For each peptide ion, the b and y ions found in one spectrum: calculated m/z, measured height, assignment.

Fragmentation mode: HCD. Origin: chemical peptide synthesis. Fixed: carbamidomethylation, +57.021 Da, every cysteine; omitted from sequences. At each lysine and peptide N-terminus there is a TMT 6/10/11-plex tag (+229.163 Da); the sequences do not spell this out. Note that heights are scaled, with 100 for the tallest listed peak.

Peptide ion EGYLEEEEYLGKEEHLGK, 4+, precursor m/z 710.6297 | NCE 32
(342.224,25.0) y4++
(376.276,30.0) y1
(406.745,10.0) y5++
(433.297,75.0) y2
(452.606,10.0) y8+++
(490.301,10.0) y9+++
(544.656,20.0) y10+++
(546.381,45.0) y3
(579.298,25.0) b3
(587.670,10.0) y11+++
(630.684,10.0) y12+++
(649.895,10.0) y7++
(673.698,10.0) y13+++
(678.406,100.0) y8++
(692.382,40.0) b4
(734.948,60.0) y9++
(765.379,35.0) b15+++
(803.074,15.0) b16+++
(812.483,10.0) y5
(816.480,40.0) y10++
(821.424,35.0) b5
(881.001,20.0) y11++
(945.522,10.0) y12++
(950.467,20.0) b6
(1010.044,5.0) y13++
(1014.514,15.0) b13++
(1079.036,20.0) b14++
(1079.509,30.0) b7
(1208.552,25.0) b8
(1371.615,5.0) b9

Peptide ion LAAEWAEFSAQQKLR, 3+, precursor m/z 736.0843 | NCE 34
(175.119,50.0) y1
(343.254,100.0) b1
(603.861,100.0) y8++
(614.371,100.0) b4
(932.499,50.0) y14++
(1000.530,50.0) b7

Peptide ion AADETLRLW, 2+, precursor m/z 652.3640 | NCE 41
(205.097,27.0) y1
(301.207,35.0) b1
(318.181,12.0) y2
(372.244,21.0) b2
(474.282,10.0) y3
(487.271,100.0) b3
(493.777,28.0) b7++
(502.264,2.0) y8++
(550.319,3.0) b8++
(587.366,10.0) y4
(616.314,76.0) b4
(688.414,20.0) y5
(717.362,88.0) b5
(817.457,55.0) y6
(830.446,29.0) b6
(932.484,7.0) y7
(1003.521,13.0) y8

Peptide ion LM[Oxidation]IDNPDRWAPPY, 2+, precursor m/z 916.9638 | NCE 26
(279.134,10.0) y2
(343.254,10.0) b1
(376.187,100.0) y3
(447.224,3.0) y4
(490.290,3.0) b2
(600.816,5.0) b8++
(603.374,3.0) b3
(693.856,4.0) b9++
(718.401,25.0) b4
(729.374,30.0) b10++
(777.900,16.0) b11++
(789.404,15.0) y6
(826.427,3.0) b12++
(832.444,4.0) b5
(1001.484,4.0) y8
(1044.523,6.0) b7
(1115.527,16.0) y9
(1230.554,1.0) y10
(1457.741,8.0) b10

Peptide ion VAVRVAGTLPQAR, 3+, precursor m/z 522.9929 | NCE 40
(175.119,100.0) y1
(236.137,13.0) y4++
(246.156,12.0) y2
(328.226,42.0) b4++
(329.239,26.0) b1
(374.215,6.0) y3
(377.760,2.0) b5++
(400.276,62.0) b2
(413.279,4.0) b6++
(441.790,6.0) b7++
(471.267,84.0) y4
(492.314,63.0) b8++
(499.344,39.0) b3
(548.856,92.0) b9++
(584.352,25.0) y5
(597.382,15.0) b10++
(619.870,24.0) y12++
(661.411,33.0) b11++
(685.399,16.0) y6
(696.930,14.0) b12++
(742.421,56.0) y7
(813.458,67.0) y8
(912.526,44.0) y9
(983.620,8.0) b8
(1096.704,9.0) b9
(1167.696,2.0) y11
(1238.733,2.0) y12

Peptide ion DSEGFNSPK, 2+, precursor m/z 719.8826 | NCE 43
(345.197,64.0) b1
(376.276,31.0) y1
(432.229,24.0) b2
(473.328,100.0) y2
(560.361,22.0) y3
(561.272,32.0) b3
(618.293,33.0) b4
(674.403,11.0) y4
(765.362,20.0) b5
(821.472,4.0) y5
(878.493,9.0) y6
(879.405,33.0) b6
(966.437,15.0) b7
(1007.536,3.0) y7
(1063.489,1.0) b8
(1094.568,6.0) y8

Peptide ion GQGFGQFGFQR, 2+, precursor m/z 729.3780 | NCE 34
(175.119,77.0) y1
(287.192,34.0) b1
(303.178,10.0) y2
(415.250,47.0) b2
(450.246,5.0) y3
(472.272,26.0) b3
(507.267,20.0) y4
(619.340,50.0) b4
(654.336,18.0) y5
(676.362,25.0) b5
(782.394,7.0) y6
(804.420,100.0) b6
(839.416,35.0) y7
(951.489,33.0) b7
(986.484,14.0) y8
(1008.510,55.0) b8
(1043.506,40.0) y9
(1155.578,34.0) b9
(1171.564,18.0) y10
(1283.637,30.0) b10

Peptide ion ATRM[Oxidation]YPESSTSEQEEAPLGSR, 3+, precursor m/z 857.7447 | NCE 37
(175.119,61.0) y1
(262.151,10.0) y2
(265.158,5.0) y5++
(279.682,44.0) b3++
(301.207,21.0) b1
(319.172,25.0) y3
(353.199,4.0) b4++
(402.255,14.0) b2
(432.257,12.0) y4
(434.731,2.0) b5++
(529.309,81.0) y5
(547.779,5.0) b7++
(558.356,10.0) b3
(591.295,3.0) b8++
(600.346,100.0) y6
(634.811,4.0) b9++
(685.335,4.0) b10++
(728.851,3.0) b11++
(729.389,57.0) y7
(858.432,67.0) y8
(921.922,4.0) b14++
(986.490,37.0) y9
(1115.533,22.0) y10
(1202.565,34.0) y11
(1303.612,15.0) y12
(1390.645,14.0) y13
(1477.677,17.0) y14
(1606.719,4.0) y15
(1703.772,10.0) y16

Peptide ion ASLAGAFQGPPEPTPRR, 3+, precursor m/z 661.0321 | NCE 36
(175.119,53.1) y1
(214.640,6.2) y3++
(301.207,9.4) b1
(313.690,37.5) y5++
(388.239,15.6) b2
(426.738,9.4) y7++
(428.273,6.2) y3
(475.264,34.4) y8++
(501.323,18.8) b3
(503.775,21.9) y9++
(529.320,9.4) y4
(567.804,6.2) y10++
(572.361,18.8) b4
(626.373,21.9) y5
(629.382,53.1) b5
(641.339,3.1) y11++
(700.419,100.0) b6
(705.368,3.1) y13++
(740.886,6.2) y14++
(755.416,3.1) y6
(840.944,9.4) y16++
(847.488,40.6) b7
(852.469,21.9) y7
(903.989,18.8) b16++
(949.521,12.5) y8
(975.546,25.0) b8
(1006.543,15.6) y9
(1032.568,40.6) b9
(1134.601,3.1) y10
(1355.716,6.2) b12